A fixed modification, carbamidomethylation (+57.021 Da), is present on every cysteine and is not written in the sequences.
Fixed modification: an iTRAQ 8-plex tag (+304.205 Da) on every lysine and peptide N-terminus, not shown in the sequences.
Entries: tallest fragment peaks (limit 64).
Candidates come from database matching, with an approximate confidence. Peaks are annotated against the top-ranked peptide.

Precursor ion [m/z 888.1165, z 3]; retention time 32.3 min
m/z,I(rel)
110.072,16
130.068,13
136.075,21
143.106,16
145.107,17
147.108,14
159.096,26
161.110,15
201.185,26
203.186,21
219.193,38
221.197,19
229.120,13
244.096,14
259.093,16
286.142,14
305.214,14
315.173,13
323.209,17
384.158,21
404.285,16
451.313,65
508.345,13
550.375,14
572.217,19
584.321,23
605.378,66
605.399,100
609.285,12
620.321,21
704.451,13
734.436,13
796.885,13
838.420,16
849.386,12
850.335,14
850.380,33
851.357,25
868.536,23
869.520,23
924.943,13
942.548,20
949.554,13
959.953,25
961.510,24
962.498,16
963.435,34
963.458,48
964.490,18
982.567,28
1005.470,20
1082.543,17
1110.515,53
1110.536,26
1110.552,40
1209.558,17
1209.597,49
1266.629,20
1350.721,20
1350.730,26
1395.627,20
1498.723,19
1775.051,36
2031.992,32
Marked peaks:
605.399 y3
451.313 y1
1209.597 b8
963.458 b6
850.380 b5
982.567 y6
1110.536 b7
136.075 immonium Y
620.321 b3
1266.629 b9
964.490 y15(2+)
1082.543 a7
244.096 int GEG
305.214 intact tag
286.142 int VGE
508.345 y2
704.451 y4
Leading candidate: AEDDDIFVGEGVEYDVPGK (confidence 0.99)
Modified residues: only the fixed ones | Cleavages seen: 12 of 18 | Stretches of unproven order: A1-D3, E10-E13, Y14-D15

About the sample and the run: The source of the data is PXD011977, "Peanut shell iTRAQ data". The biological material was derived from Arachis hypogaea. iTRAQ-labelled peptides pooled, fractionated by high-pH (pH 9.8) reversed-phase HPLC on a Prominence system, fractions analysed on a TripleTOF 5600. Conditions of this sample: run type: fraction series; material: shell; extract: high-pH reversed-phase peptide fraction; itraq channels: mixed treatment conditions. The proteins were cleaved with trypsin. The mass spectrometer was TripleTOF 5600.